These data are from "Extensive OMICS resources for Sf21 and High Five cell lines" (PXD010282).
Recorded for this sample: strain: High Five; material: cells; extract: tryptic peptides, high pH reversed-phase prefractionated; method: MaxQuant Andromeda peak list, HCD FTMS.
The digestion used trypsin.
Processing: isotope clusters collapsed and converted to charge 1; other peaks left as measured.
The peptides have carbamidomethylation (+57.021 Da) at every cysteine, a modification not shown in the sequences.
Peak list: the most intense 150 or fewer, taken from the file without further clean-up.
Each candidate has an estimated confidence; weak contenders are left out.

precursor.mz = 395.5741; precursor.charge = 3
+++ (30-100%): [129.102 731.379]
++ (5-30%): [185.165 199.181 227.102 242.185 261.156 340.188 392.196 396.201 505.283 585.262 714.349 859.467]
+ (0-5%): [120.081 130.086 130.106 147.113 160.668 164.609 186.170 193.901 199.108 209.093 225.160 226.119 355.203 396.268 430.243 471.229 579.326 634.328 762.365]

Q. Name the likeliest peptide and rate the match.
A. VLLKPELMNK
Probability: 99%

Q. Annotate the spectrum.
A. 129.102 -> y1-H2O | 731.379 -> y6 | 185.165 -> a2 | 340.188 -> PEL internal | 227.102 -> PE internal | 859.467 -> y7 | 261.156 -> y2 | 505.283 -> y4 | 392.196 -> y3 | 242.185 -> LK internal | 714.349 -> y6-NH3 | 430.243 -> y7++ | 634.328 -> y5 | 147.113 -> y1 | 130.106 -> y1-H2O isotope | 471.229 -> PELM internal | 130.086 -> y1-NH3 | 209.093 -> PE-H2O internal | 186.170 -> a2 isotope | 199.108 -> PE-CO internal

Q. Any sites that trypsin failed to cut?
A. Count: 0.

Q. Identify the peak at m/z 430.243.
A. It is y7++ at m/z 430.243: the last 7 residues (KPELMNK), charge 2+.